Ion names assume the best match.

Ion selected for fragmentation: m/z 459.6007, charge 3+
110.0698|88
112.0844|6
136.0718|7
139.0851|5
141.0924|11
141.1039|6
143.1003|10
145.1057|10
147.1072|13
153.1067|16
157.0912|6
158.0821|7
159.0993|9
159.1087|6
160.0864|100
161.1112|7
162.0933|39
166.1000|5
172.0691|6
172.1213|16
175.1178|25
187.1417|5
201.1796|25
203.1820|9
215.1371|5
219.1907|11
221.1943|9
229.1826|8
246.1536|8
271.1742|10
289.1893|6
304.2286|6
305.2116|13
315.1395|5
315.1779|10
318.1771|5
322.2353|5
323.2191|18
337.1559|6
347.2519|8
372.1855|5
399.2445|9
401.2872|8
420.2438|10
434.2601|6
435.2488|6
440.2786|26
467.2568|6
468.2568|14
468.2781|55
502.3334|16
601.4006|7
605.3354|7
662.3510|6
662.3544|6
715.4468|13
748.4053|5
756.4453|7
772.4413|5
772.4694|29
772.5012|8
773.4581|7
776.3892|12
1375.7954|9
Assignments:
m/z 110.0698: immonium H
m/z 175.1178: y1
m/z 271.1742: y2-NH3
m/z 305.2116: whole tag
m/z 372.1855: GNVT internal
m/z 401.2872: y3
m/z 440.2786: a1
m/z 468.2781: b1
m/z 502.3334: y4
m/z 601.4006: y5
m/z 605.3354: b2
m/z 662.3544: b3
m/z 715.4468: y6
m/z 748.4053: a4
m/z 772.4694: y7
m/z 776.3892: b4
Leading candidate: [+304.2054]-YHGNVTLLR
Confidence: very strong, 99%
PTMs: an iTRAQ 8-plex tag on the N-terminus
Precursor mass error: -5.5 ppm
Matched intensity: 38%
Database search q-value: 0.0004
Precursor neutral mass: 1375.780 Da
Order not shown by the fragments: none

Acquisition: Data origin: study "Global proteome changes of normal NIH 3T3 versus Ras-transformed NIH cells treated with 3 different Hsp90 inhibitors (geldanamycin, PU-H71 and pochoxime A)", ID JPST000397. organism=Mus musculus. Cell pellets after 24 h inhibitor or DMSO treatment; tryptic digestion, iTRAQ 8-plex labelling, peptide fractionation, LC-MS/MS on TripleTOF 5600, quantification with ProteinPilot. Conditions of this sample: material: cultured fibroblast cells; time: 24 h treatment; medium: DMEM with 10% fetal bovine serum; mixed in run: normal NIH-3T3 and Ras-transformed NIH-3T3 cells treated with vehicle (DMSO), geldanamycin, PU-H71 or pochoxime A. The digest was prepared with trypsin. Spectra were acquired on TripleTOF 5600.